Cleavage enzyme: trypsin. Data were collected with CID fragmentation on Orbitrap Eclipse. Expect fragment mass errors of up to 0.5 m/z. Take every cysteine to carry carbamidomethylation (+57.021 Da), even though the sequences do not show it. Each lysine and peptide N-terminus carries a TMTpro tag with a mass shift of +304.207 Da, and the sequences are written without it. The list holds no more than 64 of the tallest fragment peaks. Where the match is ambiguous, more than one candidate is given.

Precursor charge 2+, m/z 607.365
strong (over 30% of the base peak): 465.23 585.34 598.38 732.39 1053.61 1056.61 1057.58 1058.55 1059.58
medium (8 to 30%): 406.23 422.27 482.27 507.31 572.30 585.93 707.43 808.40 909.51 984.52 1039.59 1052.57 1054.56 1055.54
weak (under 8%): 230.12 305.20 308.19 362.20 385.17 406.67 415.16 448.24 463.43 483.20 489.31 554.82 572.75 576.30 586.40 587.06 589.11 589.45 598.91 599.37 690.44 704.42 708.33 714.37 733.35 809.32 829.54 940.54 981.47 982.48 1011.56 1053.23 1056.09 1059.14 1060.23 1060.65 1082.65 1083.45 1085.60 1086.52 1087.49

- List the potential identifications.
  TTPQPPIR, probability 0.99

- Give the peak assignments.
  b4 (732.39), y4-NH3 (465.23), p-H2O++ (598.38), y6 (707.43), y7 (808.40), b2 (507.31), y4 (482.27), b7 (1039.59), b1 (406.23), b6-NH3 (909.51), a4 (704.42), b4 isotope (733.35), a3 (576.30), b2-H2O (489.31), a7 (1011.56), y6 isotope (708.33), b4-H2O (714.37), y6-NH3 (690.44), y4 isotope (483.20), y3 (385.17), b5 (829.54), y7 isotope (809.32)